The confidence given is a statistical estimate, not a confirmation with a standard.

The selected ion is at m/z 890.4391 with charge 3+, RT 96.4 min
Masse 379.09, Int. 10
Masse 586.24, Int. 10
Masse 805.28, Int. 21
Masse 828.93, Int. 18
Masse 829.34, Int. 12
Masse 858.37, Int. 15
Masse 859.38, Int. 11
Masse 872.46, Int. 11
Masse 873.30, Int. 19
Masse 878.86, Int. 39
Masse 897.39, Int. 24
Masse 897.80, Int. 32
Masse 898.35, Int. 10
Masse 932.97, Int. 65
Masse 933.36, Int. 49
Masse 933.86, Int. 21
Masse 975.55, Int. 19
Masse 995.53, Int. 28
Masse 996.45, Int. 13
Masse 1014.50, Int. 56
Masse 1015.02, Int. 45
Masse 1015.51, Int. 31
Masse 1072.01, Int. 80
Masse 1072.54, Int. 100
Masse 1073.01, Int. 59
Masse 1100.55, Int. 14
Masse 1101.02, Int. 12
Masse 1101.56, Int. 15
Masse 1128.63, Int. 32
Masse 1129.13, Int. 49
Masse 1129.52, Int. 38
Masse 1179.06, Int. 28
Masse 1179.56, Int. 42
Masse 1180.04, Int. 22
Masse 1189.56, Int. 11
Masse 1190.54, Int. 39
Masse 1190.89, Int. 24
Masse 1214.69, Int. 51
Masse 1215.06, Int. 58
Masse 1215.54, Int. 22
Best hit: QLATLDYAPTFQMGHPIAFDFASK [strong, 90%]
Calculated mass: 2668.2996 Da
Mass error: -1.5 ppm
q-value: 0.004
Precursor neutral mass: 2668.295 Da
Fragment ions: b7 = 805.28, b15-H2O²⁺ = 828.93, b8-H2O = 858.37, b8-H2O isotope = 859.38, y16²⁺ = 897.80, y17²⁺ = 932.97, y9 = 995.53, y9 isotope = 996.45, y18²⁺ = 1014.50, y19²⁺ = 1072.01, b20-H2O²⁺ = 1100.55, y20²⁺ = 1128.63, y21²⁺ = 1179.56, y11 = 1189.56, y22²⁺ = 1215.06

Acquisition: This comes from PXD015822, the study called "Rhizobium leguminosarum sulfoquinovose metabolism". Source species: Rhizobium cf. leguminosarum. The sample: material: whole cell lysate; treatment: sulfoquinovose. The protein sample was treated with trypsin for digestion. Mass spectrometer: LTQ Orbitrap Elite. Fragmentation method: CID. Fragment tolerance: 0.5 m/z.